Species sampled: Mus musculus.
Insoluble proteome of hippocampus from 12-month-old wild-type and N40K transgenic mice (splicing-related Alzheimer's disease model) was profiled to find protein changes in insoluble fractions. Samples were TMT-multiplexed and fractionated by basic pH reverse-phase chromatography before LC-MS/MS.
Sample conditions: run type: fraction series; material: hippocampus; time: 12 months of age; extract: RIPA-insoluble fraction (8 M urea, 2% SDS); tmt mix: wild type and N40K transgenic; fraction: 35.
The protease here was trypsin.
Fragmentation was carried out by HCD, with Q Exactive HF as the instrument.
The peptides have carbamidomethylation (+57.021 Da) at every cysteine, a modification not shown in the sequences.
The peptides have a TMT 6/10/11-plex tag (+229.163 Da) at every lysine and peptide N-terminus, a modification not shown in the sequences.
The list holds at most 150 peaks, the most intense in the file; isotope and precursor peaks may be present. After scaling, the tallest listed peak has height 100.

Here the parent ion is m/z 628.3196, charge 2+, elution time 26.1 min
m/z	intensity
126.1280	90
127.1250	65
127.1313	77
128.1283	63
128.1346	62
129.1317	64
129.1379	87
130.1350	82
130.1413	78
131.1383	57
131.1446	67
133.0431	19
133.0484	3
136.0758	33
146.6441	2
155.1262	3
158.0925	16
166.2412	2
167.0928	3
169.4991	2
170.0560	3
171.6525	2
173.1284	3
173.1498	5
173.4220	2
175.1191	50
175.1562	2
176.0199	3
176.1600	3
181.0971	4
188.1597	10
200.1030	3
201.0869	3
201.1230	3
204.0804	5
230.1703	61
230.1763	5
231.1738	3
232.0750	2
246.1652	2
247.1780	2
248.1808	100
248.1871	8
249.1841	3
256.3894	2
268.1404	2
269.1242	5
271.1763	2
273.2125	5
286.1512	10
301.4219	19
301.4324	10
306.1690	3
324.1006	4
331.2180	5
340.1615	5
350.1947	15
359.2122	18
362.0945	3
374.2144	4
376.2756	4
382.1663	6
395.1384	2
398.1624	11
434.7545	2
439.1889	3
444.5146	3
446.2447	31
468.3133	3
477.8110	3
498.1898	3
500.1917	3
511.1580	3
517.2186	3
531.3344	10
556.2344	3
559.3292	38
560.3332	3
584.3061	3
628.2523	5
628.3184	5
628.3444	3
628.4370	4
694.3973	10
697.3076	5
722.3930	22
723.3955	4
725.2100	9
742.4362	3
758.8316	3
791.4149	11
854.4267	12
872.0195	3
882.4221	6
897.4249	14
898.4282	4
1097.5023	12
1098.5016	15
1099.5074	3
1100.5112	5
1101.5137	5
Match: ESLYCAQR (prob. 99%)
Mods: only the fixed ones
Chemical formula: C50[13C]4H87N14[15N]O17S
Matched intensity: 75%
Bonds covered: 6 of 7
From protein: Sterol regulatory element-binding protein 2 (Srebf2, Q3U1N2)
Precursor neutral mass: 1254.625 Da
Order not shown by the fragments: A6-Q7
Ions assigned: y1 = 175.1191; y3 = 374.2144; y5 = 697.3076; y7 = 897.4249; b1 = 359.2122; b2 = 446.2447; b3 = 559.3292; b4 = 722.3930; b5 = 882.4221; y1-NH3 = 158.0925; y2-NH3 = 286.1512; y4-NH3 = 517.2186; a1 = 331.2180; a3 = 531.3344; a4 = 694.3973; a5 = 854.4267; p^2 = 628.3184; int. YCA = 395.1384; imm(C(cam)) = 133.0431; imm(Y) = 136.0758; intact tag = 230.1703; tag reporter = 126.1280; tag reporter = 127.1250; tag reporter = 127.1313; tag reporter = 128.1283; tag reporter = 128.1346; tag reporter = 129.1317; tag reporter = 129.1379; tag reporter = 130.1350; tag reporter = 130.1413; tag reporter = 131.1383; tag reporter = 131.1446; intact tag iso1 = 231.1738; b3 iso1 = 560.3332; b4 iso1 = 723.3955; y7 iso1 = 898.4282